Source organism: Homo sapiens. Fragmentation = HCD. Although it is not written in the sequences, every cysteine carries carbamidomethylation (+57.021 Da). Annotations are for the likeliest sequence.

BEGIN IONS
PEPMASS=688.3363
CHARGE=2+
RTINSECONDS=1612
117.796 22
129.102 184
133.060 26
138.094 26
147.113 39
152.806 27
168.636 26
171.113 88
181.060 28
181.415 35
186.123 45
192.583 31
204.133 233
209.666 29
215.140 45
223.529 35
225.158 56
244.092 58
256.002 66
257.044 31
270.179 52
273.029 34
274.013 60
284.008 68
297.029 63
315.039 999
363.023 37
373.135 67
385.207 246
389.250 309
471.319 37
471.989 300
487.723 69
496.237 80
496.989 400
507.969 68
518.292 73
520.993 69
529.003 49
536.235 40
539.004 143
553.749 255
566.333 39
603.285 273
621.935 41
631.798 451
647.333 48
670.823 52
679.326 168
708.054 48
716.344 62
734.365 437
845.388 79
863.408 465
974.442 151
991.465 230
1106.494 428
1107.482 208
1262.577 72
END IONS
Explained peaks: y1 +K 147.11 | y2 +G 204.13 | y4 +GK 389.25 | y5 +E 518.29 | y6 +E 647.33 | y7 +S 734.37 | y8 +E 863.41 | y9 +Q 991.47 | y9²⁺ 496.24 | y10 +D 1106.49 | y10²⁺ 553.75 | y11²⁺ +V 603.29 | y12 +G 1262.58 | y12²⁺ 631.80 | b2 +LG 171.11 | b3 +V 270.18 | b4 +D 385.21 | y1-H2O 129.10 | y2-H2O 186.12 | y9-NH3 974.44 | y9-NH3²⁺ 487.72 | precursor-H2O²⁺ 679.33 | int(DQ) 244.09 | int(DQE) 373.14
Possible peptides: {"LGVDQESEEGKGK": "almost certain, 99%"}
Chemical formula: C56H94N16O24 | Backbone bonds with an ion: 11 of 12 | From protein: Calpain-3 (CAPN3, P20807) | Taxon: Homo sapiens | Observed mass: 1374.658 Da | Order not fixed by the main ion series: G10-K11